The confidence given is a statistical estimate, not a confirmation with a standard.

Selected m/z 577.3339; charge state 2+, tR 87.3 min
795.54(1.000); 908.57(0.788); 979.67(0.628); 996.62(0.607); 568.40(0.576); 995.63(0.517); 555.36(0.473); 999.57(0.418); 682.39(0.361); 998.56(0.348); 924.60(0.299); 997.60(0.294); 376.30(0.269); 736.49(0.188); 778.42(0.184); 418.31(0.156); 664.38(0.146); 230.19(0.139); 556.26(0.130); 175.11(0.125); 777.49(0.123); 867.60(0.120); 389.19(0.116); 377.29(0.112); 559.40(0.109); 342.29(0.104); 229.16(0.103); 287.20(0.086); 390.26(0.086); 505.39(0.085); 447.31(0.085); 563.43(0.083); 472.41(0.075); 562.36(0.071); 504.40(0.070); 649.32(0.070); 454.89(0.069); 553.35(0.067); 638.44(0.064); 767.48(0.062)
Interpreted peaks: y1 (175.11), y2-NH3 (229.16), b1 (287.20), y3-NH3 (342.29), b2 (418.31), y4 (472.41), a3 (553.35), b3-H2O (563.43), parent-H2O++ (568.40), b4-H2O (664.38), b4 (682.39), y6 (736.49), a5 (767.48), b5-H2O (777.49), b5 (795.54), y7 (867.60), b6 (908.57), b7 (979.67)
Plausible peptides:
1. (tmt)-GMYTLLAR (confidence 0.99)
Modified residues: a TMT 6/10/11-plex tag on the N-terminus; Theoretical neutral mass: 1152.6528 Da; Error: +0.4 ppm; Bond coverage: 6 of 7; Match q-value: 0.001; Protein match: BLOC-1-related complex subunit 6 (BORCS6, Q96GS4); Organism: Homo sapiens; Neutral mass: 1152.653 Da; Residues whose order the peaks leave open: Y3-T4

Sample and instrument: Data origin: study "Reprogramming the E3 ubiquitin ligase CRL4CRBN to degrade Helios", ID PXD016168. Species of origin: Homo sapiens. Recorded for this sample: run type: fraction series; strain: Jurkat; material: cells; health: T-cell acute lymphoblastic leukemia cell line; time: 4 hours; tmt channels: vehicle (DMSO) x3, ALV1 1 µM, ALV2 1 µM; fraction: 11. The peptides result from digestion with trypsin. Spectra were recorded on Orbitrap Fusion Lumos using CID fragmentation. Expect fragment mass errors of up to 0.5 m/z.